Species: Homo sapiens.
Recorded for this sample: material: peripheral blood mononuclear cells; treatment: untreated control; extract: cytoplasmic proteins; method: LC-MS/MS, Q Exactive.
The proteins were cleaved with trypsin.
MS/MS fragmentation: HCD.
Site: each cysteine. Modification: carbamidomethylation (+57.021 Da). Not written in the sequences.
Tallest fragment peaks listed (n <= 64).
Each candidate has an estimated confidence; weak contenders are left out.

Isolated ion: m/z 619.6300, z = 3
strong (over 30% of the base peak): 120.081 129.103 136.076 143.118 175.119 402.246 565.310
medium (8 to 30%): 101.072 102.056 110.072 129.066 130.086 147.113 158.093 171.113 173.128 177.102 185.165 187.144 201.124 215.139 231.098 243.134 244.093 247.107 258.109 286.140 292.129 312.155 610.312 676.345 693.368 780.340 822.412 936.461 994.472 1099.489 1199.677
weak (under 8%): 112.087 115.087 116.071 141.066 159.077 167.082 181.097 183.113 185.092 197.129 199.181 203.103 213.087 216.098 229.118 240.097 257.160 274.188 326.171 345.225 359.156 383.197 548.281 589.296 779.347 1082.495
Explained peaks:
Q immonium	101.072
E immonium	102.056
R-NH3 immonium	112.087
GA internal	129.066
Y immonium	136.076
a(2)	143.118
y(1)-NH3	158.093
b(2)	171.113
y(1)	175.119
LT-CO internal	187.144
LT-H2O internal	197.129
DL-CO internal	201.124
TE-CO internal	203.103
TE-H2O internal	213.087
LT internal	215.139
NE-CO internal	216.098
DL internal	229.118
TE internal	231.098
EQ-H2O internal	240.097
NE internal	244.093
y(2)-NH3	257.160
EQ internal	258.109
y(2)	274.188
b(3)	286.140
QY internal	292.129
y(3)	345.225
TEQ internal	359.156
y(4)	402.246
y(5)-NH3	548.281
y(5)	565.310
y(6)-NH3	676.345
y(6)	693.368
y(7)	822.412
y(8)	936.461
y(9)-NH3	1082.495
Peptide call: VADLTEQYNEQYGAVR at M+1, probability 70% or VADLTEQ[+0.9840]YNEQYGAVR, probability 20%
A deamidated peptide is hard to tell from a heavier isotope of the unmodified one.